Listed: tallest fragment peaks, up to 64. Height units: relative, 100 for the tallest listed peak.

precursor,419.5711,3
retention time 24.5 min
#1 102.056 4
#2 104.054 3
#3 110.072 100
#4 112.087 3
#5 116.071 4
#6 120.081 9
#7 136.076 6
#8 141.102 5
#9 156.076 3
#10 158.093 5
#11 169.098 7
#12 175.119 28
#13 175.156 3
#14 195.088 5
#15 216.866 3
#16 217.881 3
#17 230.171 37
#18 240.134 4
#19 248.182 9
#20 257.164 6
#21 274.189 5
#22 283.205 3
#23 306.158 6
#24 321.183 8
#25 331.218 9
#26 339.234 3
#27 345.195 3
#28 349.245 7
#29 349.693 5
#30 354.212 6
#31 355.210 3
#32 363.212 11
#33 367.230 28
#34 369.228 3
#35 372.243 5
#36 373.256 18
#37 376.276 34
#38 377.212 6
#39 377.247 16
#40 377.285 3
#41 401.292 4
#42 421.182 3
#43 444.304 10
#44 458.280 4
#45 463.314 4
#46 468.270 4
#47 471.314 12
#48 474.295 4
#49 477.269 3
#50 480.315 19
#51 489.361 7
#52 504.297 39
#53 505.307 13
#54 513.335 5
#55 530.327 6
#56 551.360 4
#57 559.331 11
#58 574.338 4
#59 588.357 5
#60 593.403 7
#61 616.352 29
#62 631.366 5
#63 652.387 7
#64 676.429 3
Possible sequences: {"(tmt)-TLDGHMVVR": 0.99}
Calculated monoisotopic mass: 1255.6910 Da
Explained intensity: 52%
Bond coverage: 8 of 8
Taxon: Rattus norvegicus
Stretches of unproven order: none
Fragment matches: 175.119: y1 | 274.189: y2 | 373.256: y3 | 504.297: y4 | 321.183: y5²⁺ | 349.693: y6²⁺ | 331.218: b1 | 444.304: b2 | 559.331: b3 | 616.352: b4 | 377.212: b5²⁺ | 158.093: y1-NH3 | 257.164: y2-NH3 | 588.357: a4 | 195.088: internal GH | 104.054: M immonium | 110.072: H immonium | 112.087: R-NH3 immonium | 230.171: cleaved tag

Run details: Species: Rattus norvegicus. Protease for the digest: trypsin. Peptides were fragmented with HCD and the spectra were recorded on Q Exactive HF.